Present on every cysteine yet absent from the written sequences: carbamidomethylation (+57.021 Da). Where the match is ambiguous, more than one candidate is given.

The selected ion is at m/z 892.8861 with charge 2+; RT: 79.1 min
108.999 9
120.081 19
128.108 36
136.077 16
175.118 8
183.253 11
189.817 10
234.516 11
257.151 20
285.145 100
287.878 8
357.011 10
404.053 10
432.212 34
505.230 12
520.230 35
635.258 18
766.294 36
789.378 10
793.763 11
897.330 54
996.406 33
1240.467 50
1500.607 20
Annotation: imm. F at 120.08; a1 at 128.11; y1 at 175.12; a2 at 257.15; b2 at 285.15; b3 at 432.21; internal EFLD at 505.23; y4 at 520.23; y5 at 635.26; y6 at 766.29; b6 at 789.38; y7 at 897.33; y8 at 996.41; y10 at 1240.47; y12 at 1500.61
Interpretation: [Acetyl]-IEFLDEVMMDACNR (strong)
PTMs: acetylation on the N-terminus | Molecular formula: C74H117N19O26S3 | Calculated monoisotopic mass: 1783.7579 Da | Error: -0.2 ppm | Explained intensity: 83% | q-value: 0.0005 | Protein match: Probable D-lactate dehydrogenase, mitochondrial (LDHD, Q86WU2) | Position in protein: 299-312 | Measured neutral mass: 1783.758 Da | Residues the ladder does not order: I1-E2, D5-E6, A11-N13

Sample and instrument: The sample material stems from Homo sapiens. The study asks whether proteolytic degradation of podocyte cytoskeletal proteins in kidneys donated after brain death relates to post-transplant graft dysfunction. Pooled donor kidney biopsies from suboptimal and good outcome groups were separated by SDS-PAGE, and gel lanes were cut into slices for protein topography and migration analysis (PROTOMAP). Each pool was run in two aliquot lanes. Conditions of this sample: run type: fraction series; material: kidney cortex biopsy, pooled; fraction: gel slice 14. Protein cleavage by trypsin. Spectra from Q Exactive HF.